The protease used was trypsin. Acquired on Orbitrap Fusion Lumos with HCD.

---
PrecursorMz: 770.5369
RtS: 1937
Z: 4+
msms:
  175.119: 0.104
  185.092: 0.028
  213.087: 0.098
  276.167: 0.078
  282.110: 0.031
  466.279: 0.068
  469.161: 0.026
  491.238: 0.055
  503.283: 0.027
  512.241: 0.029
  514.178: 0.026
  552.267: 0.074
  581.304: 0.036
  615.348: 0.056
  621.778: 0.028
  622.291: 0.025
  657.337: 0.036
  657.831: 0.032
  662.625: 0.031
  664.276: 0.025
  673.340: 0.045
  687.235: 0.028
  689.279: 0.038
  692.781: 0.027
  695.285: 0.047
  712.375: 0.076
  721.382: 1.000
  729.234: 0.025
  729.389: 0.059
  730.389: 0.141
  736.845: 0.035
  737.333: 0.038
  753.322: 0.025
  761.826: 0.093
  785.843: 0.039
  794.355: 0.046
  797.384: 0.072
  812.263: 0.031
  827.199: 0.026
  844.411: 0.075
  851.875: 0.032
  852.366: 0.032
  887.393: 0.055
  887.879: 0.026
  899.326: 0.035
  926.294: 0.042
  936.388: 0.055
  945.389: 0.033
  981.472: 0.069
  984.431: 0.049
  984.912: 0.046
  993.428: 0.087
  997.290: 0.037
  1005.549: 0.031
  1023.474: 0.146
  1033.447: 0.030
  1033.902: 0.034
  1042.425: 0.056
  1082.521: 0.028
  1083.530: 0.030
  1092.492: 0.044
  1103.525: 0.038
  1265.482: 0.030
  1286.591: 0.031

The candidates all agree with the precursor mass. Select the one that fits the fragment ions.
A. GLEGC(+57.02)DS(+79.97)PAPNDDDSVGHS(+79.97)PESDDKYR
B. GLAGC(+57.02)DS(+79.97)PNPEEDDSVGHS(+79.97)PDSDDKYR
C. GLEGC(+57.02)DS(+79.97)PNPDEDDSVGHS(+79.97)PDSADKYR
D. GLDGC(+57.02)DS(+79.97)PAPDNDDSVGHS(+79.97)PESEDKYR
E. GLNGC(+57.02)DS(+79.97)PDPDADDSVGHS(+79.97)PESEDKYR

Select E (GLNGC(+57.02)DS(+79.97)PDPDADDSVGHS(+79.97)PESEDKYR).

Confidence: 99%
Ions assigned: y1 (175.119); y3 (466.279); y4 (581.304); y6 (797.384); y8 (1023.474); y8++ (512.241); y10++ (664.276); y11++ (692.781); y13++ (785.843); y16++ (936.388); y18++ (1042.425); y18+++ (695.285); y9-H3PO4 (1092.492); y11-H3PO4 (1286.591); y13-H3PO4++ (736.845); y14-H3PO4++ (794.355); y15-H3PO4++ (851.875); y16-H3PO4++ (887.393); y18-H3PO4++ (993.428); y18-NH3++ (1033.902); int. PDADD (514.178)